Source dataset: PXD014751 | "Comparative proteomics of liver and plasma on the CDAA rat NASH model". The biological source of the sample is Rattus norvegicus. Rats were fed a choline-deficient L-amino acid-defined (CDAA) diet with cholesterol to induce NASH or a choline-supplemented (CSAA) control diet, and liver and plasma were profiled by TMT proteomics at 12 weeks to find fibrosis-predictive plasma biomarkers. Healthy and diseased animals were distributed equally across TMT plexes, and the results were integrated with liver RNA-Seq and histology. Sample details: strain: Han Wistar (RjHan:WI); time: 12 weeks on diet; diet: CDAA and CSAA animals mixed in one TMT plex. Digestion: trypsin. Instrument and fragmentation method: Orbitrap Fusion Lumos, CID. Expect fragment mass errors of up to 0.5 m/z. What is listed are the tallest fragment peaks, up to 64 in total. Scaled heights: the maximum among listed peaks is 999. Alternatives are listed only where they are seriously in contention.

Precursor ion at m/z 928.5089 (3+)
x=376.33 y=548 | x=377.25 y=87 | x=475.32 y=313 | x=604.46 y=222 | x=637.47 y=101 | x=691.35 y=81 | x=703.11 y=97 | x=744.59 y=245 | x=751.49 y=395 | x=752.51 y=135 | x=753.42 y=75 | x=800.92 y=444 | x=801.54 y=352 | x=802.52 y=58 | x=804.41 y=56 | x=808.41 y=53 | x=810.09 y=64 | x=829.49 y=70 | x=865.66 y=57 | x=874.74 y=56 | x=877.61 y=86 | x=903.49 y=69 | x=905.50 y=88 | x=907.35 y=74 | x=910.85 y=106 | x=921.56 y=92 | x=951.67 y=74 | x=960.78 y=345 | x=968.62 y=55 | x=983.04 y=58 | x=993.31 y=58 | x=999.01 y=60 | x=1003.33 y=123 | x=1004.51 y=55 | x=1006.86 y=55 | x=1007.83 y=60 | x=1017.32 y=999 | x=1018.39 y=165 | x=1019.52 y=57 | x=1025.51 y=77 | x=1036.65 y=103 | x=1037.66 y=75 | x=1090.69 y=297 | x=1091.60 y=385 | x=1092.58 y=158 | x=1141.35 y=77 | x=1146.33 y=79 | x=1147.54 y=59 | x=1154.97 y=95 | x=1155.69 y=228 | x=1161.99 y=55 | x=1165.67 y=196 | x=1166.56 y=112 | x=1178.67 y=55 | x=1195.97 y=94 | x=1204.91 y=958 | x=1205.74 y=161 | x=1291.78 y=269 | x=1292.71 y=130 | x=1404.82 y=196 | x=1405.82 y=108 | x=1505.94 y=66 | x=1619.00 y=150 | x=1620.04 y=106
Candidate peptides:
1. [TMT6plex]-DLGGGTFDVSILTIEDGIFEVK[TMT6plex] | high
Calculated mass: 2782.5046 Da | Mass error: +0.1 ppm | Explained intensity: 74% | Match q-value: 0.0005 | Neutral mass: 2782.505 Da | Peptide ends: one end was not made by the enzyme | Order not shown by the fragments: D1-F7, D8-V9
Ion assignments:
x=376.33 y=548 [y1] | x=377.25 y=87 [y1 isotope] | x=475.32 y=313 [y2] | x=604.46 y=222 [y3] | x=637.47 y=101 [b11-H2O(2+)] | x=691.35 y=81 [none] | x=703.11 y=97 [b12(2+)] | x=744.59 y=245 [b13-H2O(2+)] | x=751.49 y=395 [y4] | x=752.51 y=135 [y4 isotope] | x=753.42 y=75 [none] | x=800.92 y=444 [b14-H2O(2+)] | x=801.54 y=352 [none] | x=802.52 y=58 [none] | x=804.41 y=56 [none] | x=808.41 y=53 [none] | x=810.09 y=64 [b14(2+)] | x=829.49 y=70 [none] | x=865.66 y=57 [b15-H2O(2+)] | x=874.74 y=56 [b15(2+)] | x=877.61 y=86 [b7] | x=903.49 y=69 [none] | x=905.50 y=88 [none] | x=907.35 y=74 [none] | x=910.85 y=106 [none] | x=921.56 y=92 [y6] | x=951.67 y=74 [b17-H2O(2+)] | x=960.78 y=345 [b17(2+)] | x=968.62 y=55 [none] | x=983.04 y=58 [none] | x=993.31 y=58 [none] | x=999.01 y=60 [none] | x=1003.33 y=123 [none] | x=1004.51 y=55 [none] | x=1006.86 y=55 [none] | x=1007.83 y=60 [none] | x=1017.32 y=999 [b18(2+)] | x=1018.39 y=165 [none] | x=1019.52 y=57 [none] | x=1025.51 y=77 [none] | x=1036.65 y=103 [y7] | x=1037.66 y=75 [y7 isotope] | x=1090.69 y=297 [b19(2+)] | x=1091.60 y=385 [b9] | x=1092.58 y=158 [b9 isotope] | x=1141.35 y=77 [none] | x=1146.33 y=79 [b20-H2O(2+)] | x=1147.54 y=59 [none] | x=1154.97 y=95 [none] | x=1155.69 y=228 [none] | x=1161.99 y=55 [none] | x=1165.67 y=196 [y8] | x=1166.56 y=112 [y8 isotope] | x=1178.67 y=55 [b10] | x=1195.97 y=94 [none] | x=1204.91 y=958 [b21(2+)] | x=1205.74 y=161 [none] | x=1291.78 y=269 [b11] | x=1292.71 y=130 [b11 isotope] | x=1404.82 y=196 [b12] | x=1405.82 y=108 [b12 isotope] | x=1505.94 y=66 [b13] | x=1619.00 y=150 [b14] | x=1620.04 y=106 [b14 isotope]